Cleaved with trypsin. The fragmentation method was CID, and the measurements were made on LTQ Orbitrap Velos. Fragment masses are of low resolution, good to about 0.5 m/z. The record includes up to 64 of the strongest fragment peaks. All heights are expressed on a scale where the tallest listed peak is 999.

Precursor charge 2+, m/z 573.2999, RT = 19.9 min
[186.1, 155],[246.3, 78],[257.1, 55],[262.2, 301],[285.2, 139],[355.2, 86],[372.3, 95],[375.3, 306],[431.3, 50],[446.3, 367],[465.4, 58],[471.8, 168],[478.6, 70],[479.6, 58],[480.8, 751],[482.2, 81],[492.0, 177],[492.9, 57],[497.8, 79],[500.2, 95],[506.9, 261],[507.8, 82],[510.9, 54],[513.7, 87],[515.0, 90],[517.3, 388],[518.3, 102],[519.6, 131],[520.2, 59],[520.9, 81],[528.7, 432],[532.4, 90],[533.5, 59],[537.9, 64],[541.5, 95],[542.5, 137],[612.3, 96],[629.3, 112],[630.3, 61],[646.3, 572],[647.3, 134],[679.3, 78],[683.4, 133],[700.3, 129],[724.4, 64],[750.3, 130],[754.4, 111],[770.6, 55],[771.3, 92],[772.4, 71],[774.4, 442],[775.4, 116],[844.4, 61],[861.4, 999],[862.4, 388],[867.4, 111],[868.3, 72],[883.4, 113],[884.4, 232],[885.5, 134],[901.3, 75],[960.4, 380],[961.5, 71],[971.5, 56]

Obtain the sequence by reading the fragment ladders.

Precursor m/z 573.2999 at 2+ works out to 1144.585 Da neutral mass.

In the y series, reading runs from the C-terminus and begins at water plus a proton (19.018):
y2 262.2: +243.2 = a gap that could be D + K/Q, or E + N, or G + W, or R + S
y3 375.3: +113.1 = L/I
y4 446.3: +71.0 = A
y5 517.3: +71.0 = A
y6 646.3: +129.0 = E
y7 774.4: +128.1 = K/Q
y8 861.4: +87.0 = S
y9 960.4: +99.0 = V
Step from the final y ion to the whole peptide (MH+): 185.2 = a gap that could be A + N, or G + K/Q

b series, read from the N-terminus, beginning at a proton (1.007):
b2 186.1: +185.1 = a gap that could be A + N, or G + K/Q
b3 285.2: +99.1 = V
b4 372.3: +87.1 = S
b5 500.2: +127.9 = K/Q
b6 629.3: +129.1 = E
b7 700.3: +71.0 = A
b8 771.3: +71.0 = A
b9 884.4: +113.1 = L/I
b10 971.5: +87.1 = S
From the end of the b ladder to the whole peptide (MH+, less water): 156.1 = R

That gives [185.1 Da]VS(K/Q)EAALSR; these steps do not settle the rest. Any L could be I.

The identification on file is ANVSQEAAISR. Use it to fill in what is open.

- AN: calculated 185.080, observed 185.1
Its calculated mass is 1144.584 Da, and the precursor gives 1144.585.

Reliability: confident, 99%
Marked peaks:
mz,ion
861.4,y8
480.8,y9^2
646.3,y6
774.4,y7
517.3,y5
862.4,y8 M+1
960.4,y9
446.3,y4
375.3,y3
262.2,y2
884.4,b9
186.1,b2
285.2,b3
647.3,y6 M+1
885.5,b9 M+1
683.4,b7-NH3
700.3,b7
775.4,y7 M+1
629.3,b6
754.4,b8-NH3
867.4,b9-NH3
518.3,y5 M+1
612.3,b6-NH3
372.3,b4
500.2,b5
771.3,b8
355.2,b4-NH3
482.2,b5-H2O
868.3,b9-NH3 M+1
961.5,y9 M+1
537.9,y10^2
844.4,y8-NH3
630.3,b6 M+1
971.5,b10
257.1,a3
431.3,y8^2